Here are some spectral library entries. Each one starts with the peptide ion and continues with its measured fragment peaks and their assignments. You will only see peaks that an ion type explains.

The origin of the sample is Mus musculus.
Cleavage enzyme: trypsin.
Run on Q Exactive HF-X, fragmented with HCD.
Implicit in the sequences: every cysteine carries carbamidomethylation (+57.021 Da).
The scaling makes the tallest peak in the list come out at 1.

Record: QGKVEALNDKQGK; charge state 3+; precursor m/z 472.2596
129.103/1.000 [y1-H2O] 130.087/0.110 [y1-NH3] 147.113/0.151 [y1]
168.077/0.118 [b2-H2O] 186.087/0.077 [b2] 186.124/0.124 [y2-H2O]
204.135/0.178 [y2] 228.171/0.109 [internal KV] 229.118/0.064 [internal VE]
297.155/0.116 [b3-NH3] 298.164/0.088 [b6-H2O++] 314.183/0.141 [b3]
315.165/0.199 [y3-NH3] 332.193/0.262 [y3] 336.670/0.068 [y6-NH3++]
345.183/0.137 [y6++] 358.173/0.064 [internal NDK] 396.225/0.200 [b4-NH3]
401.725/0.095 [y7++] 437.244/0.118 [y8++] 466.257/0.547 [precursor-H2O+++]
466.588/0.802 [precursor-NH3+++] 486.235/0.073 [internal NDKQ] 492.760/0.066 [y9-H2O++]
501.767/0.064 [y9++] 524.287/0.070 [b5-H2O] 525.269/0.230 [b5-NH3]
551.297/0.107 [y10++] 557.307/0.071 [y5-H2O] 575.316/0.411 [y5]
595.321/0.152 [b6-H2O] 596.306/0.437 [b6-NH3] 613.333/0.116 [b6]
672.329/0.308 [y6-NH3] 689.358/0.684 [y6] 709.390/0.079 [b7-NH3]
802.444/0.096 [y7] 873.473/0.078 [y8]
Estimated confidence: secure

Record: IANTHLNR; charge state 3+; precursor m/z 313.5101
157.134/0.142 [a2] 158.093/0.094 [y1-NH3] 175.119/0.302 [y1]
185.129/0.053 [b2] 186.087/0.374 [internal AN] 188.103/0.063 [internal NT-CO]
216.098/0.059 [internal NT] 221.104/0.052 [internal TH-H2O] 223.155/0.044 [internal HL-CO]
239.114/0.139 [internal TH] 251.151/0.083 [internal HL] 269.124/0.037 [internal ANT-H2O]
270.156/0.666 [y4++] 272.136/0.118 [y2-NH3] 287.135/0.061 [internal ANT]
289.162/0.354 [y2] 311.675/0.167 [y5-H2O++] 320.680/0.423 [y5++]
368.697/0.168 [y6-H2O++] 369.189/0.200 [y6-NH3++] 377.701/0.292 [y6++]
385.218/0.063 [y3-NH3] 402.246/1.000 [y3] 404.213/0.140 [y7-H2O++]
404.709/0.237 [y7-NH3++] 413.220/0.468 [y7++] 424.194/0.047 [internal ANTH]
522.278/0.051 [y4-NH3] 539.305/0.726 [y4] 623.328/0.046 [y5-NH3]
640.353/0.486 [y5] 754.392/0.054 [y6]
Estimated confidence: secure

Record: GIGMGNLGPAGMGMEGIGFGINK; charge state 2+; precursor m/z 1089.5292
120.081/0.398 [imm F] 129.103/1.000 [y1-H2O] 226.119/0.177 [internal GPA]
228.135/0.379 [b3] 261.156/0.418 [y2] 268.166/0.220 [internal LGP]
431.264/0.253 [y4] 513.213/0.347 [b6-NH3] 578.332/0.172 [y5]
625.315/0.208 [b7-H2O] 626.301/0.341 [b7-NH3] 635.353/0.758 [y6]
683.319/0.161 [b8-NH3] 805.462/0.347 [y8] 934.499/0.173 [y9]
1122.563/0.340 [y11] 1310.626/0.332 [y13] 1478.716/0.495 [y15]
1535.737/0.741 [y16]
Estimated confidence: secure

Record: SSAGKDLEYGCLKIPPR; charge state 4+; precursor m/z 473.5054
133.045/0.069 [imm C(cam)] 136.078/0.243 [imm Y] 147.079/0.377 [a2]
157.063/0.084 [b2-H2O] 175.074/0.207 [b2] 175.122/0.220 [y1]
272.176/0.085 [y2] 352.201/0.078 [y3-NH3] 369.230/1.000 [y3]
372.193/0.088 [internal AGKD] 381.128/0.076 [internal YGC] 470.780/0.115 [y8++]
482.315/0.333 [y4] 549.304/0.097 [y14+++] 552.313/0.210 [y9++]
572.982/0.075 [y15+++] 573.318/0.130 [y15+++ 13C] 601.995/0.069 [y16+++]
610.413/0.219 [y5] 616.836/0.109 [y10++] 723.496/0.111 [y6]
730.891/0.186 [y12++] 940.555/0.086 [y8]
Estimated confidence: probable